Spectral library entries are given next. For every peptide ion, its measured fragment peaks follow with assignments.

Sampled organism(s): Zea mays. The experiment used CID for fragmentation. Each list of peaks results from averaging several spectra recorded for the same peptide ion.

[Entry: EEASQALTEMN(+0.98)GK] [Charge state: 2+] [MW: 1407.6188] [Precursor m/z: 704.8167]
# M/Z,Int.,label
231.093,12.7,a2
259.087,16.1,b2
312.114,17.1,b3-18
319.155,19.5,y3
330.124,12.8,b3
399.143,18.2,b4-18
417.154,8.7,b4
450.194,21.8,y4
509.191,16.8,
527.201,22.2,b5-18
545.212,12.6,b5
579.234,31.8,y5
598.237,37.9,b6-18
616.248,23.3,b6
662.273,10.5,y6-18
680.282,92.6,y6
686.796,11.2,
687.290,12.5,
695.803,15.7,p-18(2+)
711.319,12.5,b7-18
729.330,12.3,b7
793.365,80.7,y7
812.368,9.1,b8-18
846.389,11.7,y8-18
864.401,100.0,y8
975.435,16.1,y9-17
992.461,36.0,y9
1079.490,35.5,y10
1150.526,28.7,y11
Probability correct: 0.99

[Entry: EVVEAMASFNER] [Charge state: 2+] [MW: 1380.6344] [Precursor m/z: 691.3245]
# M/Z,Int.,label
229.112,25.6,b2
328.180,15.1,b3
439.212,19.3,b4-18
457.222,21.9,b4
510.243,14.4,b5-18
528.257,29.8,b5
565.264,21.7,y4
652.296,71.1,y5
659.298,12.9,b6
708.829,16.8,
723.331,100.0,y6
793.881,19.8,
854.370,85.7,y7
925.407,95.1,y8
1054.449,75.7,y9
1153.517,32.2,y10
Probability correct: 0.99

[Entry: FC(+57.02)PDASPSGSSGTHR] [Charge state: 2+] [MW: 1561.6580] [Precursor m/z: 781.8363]
# M/Z,Int.,label
213.089,7.4,
235.113,8.2,
280.103,15.5,a2
284.114,3.5,
308.097,11.6,b2
405.155,5.0,b3
468.202,4.5,int(PDASP)
470.245,8.4,y4
520.173,5.9,b4
557.275,5.1,y5
591.215,23.0,b5
619.776,9.2,y13-17(2+)
625.279,4.9,
627.883,3.4,
628.278,100.0,y13(2+)
628.610,3.6,
671.679,4.5,
678.241,9.7,b6
694.272,4.9,
702.319,3.9,
708.787,13.4,
729.357,4.5,
736.315,7.2,
772.819,4.5,p-18(2+)
773.240,6.0,
786.320,6.4,
788.268,4.2,
802.332,4.6,
867.397,3.6,y9-18
875.290,3.7,
885.407,45.1,y9
972.420,11.7,y10
1027.446,4.7,
1043.474,6.4,y11
1044.470,13.5,
1091.474,4.0,
1133.459,4.4,
1158.512,4.3,y12
1184.479,4.3,
1255.544,30.7,y13
Probability correct: 0.99

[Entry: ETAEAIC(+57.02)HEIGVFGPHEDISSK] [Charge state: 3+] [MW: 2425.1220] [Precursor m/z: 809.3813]
# M/Z,Int.,label
434.253,15.0,y4
485.226,11.9,y9(2+)
502.206,15.2,b5
534.762,14.3,
558.761,13.9,y10(2+)
599.268,22.8,
615.290,13.3,b6
636.805,11.4,y12(2+)
656.297,8.9,
698.333,16.1,
732.673,14.3,y20(3+)
745.355,36.8,
745.691,100.0,
767.023,9.6,
797.699,11.2,
803.367,86.5,p-18(3+)
824.413,11.9,
826.399,14.7,y15(2+)
895.451,10.8,
906.409,23.3,y16(2+)
912.428,14.8,y8
946.433,19.8,
962.952,18.2,y17(2+)
969.451,19.9,y9
971.460,5.9,
981.953,23.2,
996.929,9.8,b18(2+)
998.466,25.8,y18(2+)
1001.380,13.3,
1017.468,48.1,
1041.417,8.8,b9
1062.993,12.6,y19(2+)
1098.507,18.2,y20(2+)
1116.518,11.4,y10
Probability correct: 0.99